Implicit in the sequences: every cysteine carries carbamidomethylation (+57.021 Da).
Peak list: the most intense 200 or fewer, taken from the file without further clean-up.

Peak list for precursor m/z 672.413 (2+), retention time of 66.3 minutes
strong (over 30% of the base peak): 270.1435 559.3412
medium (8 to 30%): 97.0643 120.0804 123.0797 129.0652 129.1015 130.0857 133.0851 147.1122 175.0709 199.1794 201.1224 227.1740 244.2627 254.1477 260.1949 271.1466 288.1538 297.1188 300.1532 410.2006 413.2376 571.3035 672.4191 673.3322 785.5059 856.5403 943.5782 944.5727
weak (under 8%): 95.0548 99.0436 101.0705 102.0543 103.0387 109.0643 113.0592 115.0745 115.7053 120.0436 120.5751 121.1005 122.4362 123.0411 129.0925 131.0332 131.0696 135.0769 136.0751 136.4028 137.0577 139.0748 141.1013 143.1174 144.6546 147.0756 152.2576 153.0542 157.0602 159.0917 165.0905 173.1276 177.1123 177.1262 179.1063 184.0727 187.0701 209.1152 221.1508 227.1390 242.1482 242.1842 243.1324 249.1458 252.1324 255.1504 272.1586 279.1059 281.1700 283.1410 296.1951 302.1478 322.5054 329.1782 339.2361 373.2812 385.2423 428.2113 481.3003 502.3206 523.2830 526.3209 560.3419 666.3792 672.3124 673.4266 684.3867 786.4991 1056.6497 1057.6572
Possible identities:
1. SSLLSALLGELLK	firm
Elemental formula: C61H110N14O19
Monoisotopic mass: 1342.8072 Da
Explained intensity: 48%
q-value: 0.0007
Residues whose order the peaks leave open: none
Peak labels:
b3-H2O: 270.1435
y5: 559.3412
b3: 288.1538
y9: 943.5782
int LGE: 300.1532
y1: 147.1122
y1-H2O: 129.1015
b2: 175.0709
y1-NH3: 130.0857
y7: 785.5059
int LLGE: 413.2376
b3-H2O+i: 271.1466
int LSA-H2O: 254.1477
y8: 856.5403
y2: 260.1949
int LLSA: 385.2423
y3: 373.2812
a2: 147.0756
int LSA: 272.1586
b2-H2O: 157.0602
y5+i: 560.3419
y4: 502.3206
y10: 1056.6497
y10+i: 1057.6572
y2-H2O: 242.1842
E immonium: 102.0543
int LSA-H2O+i: 255.1504

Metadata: Experimental condition: genotype: wild type. Cleavage enzyme: trypsin. Fragmentation = HCD.